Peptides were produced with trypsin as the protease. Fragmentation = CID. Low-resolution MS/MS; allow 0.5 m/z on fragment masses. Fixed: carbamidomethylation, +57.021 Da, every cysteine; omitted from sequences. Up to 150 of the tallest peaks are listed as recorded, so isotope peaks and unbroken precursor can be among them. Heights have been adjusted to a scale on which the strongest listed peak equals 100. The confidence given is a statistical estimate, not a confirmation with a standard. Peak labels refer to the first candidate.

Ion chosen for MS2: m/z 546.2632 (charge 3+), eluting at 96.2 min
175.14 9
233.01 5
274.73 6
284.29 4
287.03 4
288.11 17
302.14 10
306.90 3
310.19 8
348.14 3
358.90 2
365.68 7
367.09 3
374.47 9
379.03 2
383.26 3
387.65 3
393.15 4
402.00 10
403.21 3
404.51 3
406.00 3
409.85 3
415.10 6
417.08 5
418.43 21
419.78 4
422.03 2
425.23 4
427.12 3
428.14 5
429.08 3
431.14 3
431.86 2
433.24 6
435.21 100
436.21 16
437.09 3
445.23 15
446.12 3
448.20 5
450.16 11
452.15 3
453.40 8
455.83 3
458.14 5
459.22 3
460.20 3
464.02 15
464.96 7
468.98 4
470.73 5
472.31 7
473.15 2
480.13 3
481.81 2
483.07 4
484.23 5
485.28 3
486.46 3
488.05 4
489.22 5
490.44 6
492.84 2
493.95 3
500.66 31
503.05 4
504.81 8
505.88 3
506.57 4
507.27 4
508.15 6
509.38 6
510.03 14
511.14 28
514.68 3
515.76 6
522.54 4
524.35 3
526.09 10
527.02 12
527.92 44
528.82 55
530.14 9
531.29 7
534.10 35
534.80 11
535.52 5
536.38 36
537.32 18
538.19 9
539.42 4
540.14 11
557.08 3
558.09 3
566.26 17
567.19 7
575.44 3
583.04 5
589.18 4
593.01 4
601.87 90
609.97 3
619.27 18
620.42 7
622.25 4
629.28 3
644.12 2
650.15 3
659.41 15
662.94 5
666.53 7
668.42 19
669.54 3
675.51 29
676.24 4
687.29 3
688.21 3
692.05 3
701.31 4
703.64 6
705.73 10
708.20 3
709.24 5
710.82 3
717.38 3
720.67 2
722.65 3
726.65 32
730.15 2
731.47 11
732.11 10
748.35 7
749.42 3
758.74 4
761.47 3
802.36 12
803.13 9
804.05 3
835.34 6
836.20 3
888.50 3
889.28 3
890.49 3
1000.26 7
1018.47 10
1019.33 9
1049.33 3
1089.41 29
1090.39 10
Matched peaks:
m/z 175.14: y1
m/z 288.11: y2
m/z 302.14: b2
m/z 418.43: y7^2+
m/z 435.21: y3
m/z 436.21: y3 M+1
m/z 488.05: b3
m/z 500.66: b8-H2O^2+
m/z 510.03: b8^2+
m/z 511.14: y9^2+
m/z 536.38: b9-H2O^2+
m/z 566.26: y10-H2O^2+
m/z 601.87: b10^2+
m/z 619.27: y5
m/z 620.42: y5 M+1
m/z 659.41: y11-H2O^2+
m/z 668.42: y11^2+
m/z 675.51: b11^2+
m/z 732.11: b12^2+
m/z 748.35: y6
m/z 749.42: y6 M+1
m/z 802.36: b6
m/z 835.34: y7
m/z 836.20: y7 M+1
m/z 1018.47: b8
m/z 1089.41: b9
m/z 1090.39: b9 M+1
Best match: DWWQDASEALFLR
Assignment confidence: 99%
Modified residues: none; Elemental formula: C76H105N19O22; Calculated monoisotopic mass: 1635.7682 Da; Backbone bonds with an ion: 10 of 12; Observed mass: 1635.768 Da; Order not fixed by the main ion series: D1-W2, D5-A6